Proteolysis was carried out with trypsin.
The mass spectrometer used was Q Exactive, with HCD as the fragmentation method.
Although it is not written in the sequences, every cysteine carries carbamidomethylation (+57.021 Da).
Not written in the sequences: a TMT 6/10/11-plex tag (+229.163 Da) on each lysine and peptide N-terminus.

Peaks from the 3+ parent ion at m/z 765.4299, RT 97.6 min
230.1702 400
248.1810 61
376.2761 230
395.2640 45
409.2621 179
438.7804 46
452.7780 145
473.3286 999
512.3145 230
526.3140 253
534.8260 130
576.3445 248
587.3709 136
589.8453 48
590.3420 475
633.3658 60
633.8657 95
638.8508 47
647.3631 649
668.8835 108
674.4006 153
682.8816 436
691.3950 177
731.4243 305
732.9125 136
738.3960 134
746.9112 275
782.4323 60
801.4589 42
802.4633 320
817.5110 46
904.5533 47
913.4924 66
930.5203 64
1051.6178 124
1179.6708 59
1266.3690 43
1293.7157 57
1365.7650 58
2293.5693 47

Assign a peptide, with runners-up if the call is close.
KTESFQNAQAGSNPK
How sure: very strong

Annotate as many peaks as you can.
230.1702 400 tag ion
248.1810 61 unassigned
376.2761 230 y1
395.2640 45 unassigned
409.2621 179 b3^2
438.7804 46 unassigned
452.7780 145 b4^2
473.3286 999 y2
512.3145 230 unassigned
526.3140 253 b5^2
534.8260 130 unassigned
576.3445 248 unassigned
587.3709 136 y3
589.8453 48 unassigned
590.3420 475 b6^2
633.3658 60 unassigned
633.8657 95 unassigned
638.8508 47 b7-NH3^2
647.3631 649 b7^2
668.8835 108 unassigned
674.4006 153 y4
682.8816 436 b8^2
691.3950 177 unassigned
731.4243 305 y5
732.9125 136 unassigned
738.3960 134 b9-NH3^2
746.9112 275 b9^2
782.4323 60 b10^2
801.4589 42 unassigned
802.4633 320 y6
817.5110 46 b3
904.5533 47 b4
913.4924 66 y7-NH3
930.5203 64 y7
1051.6178 124 b5
1179.6708 59 b6
1266.3690 43 unassigned
1293.7157 57 b7
1365.7650 58 unassigned
2293.5693 47 unassigned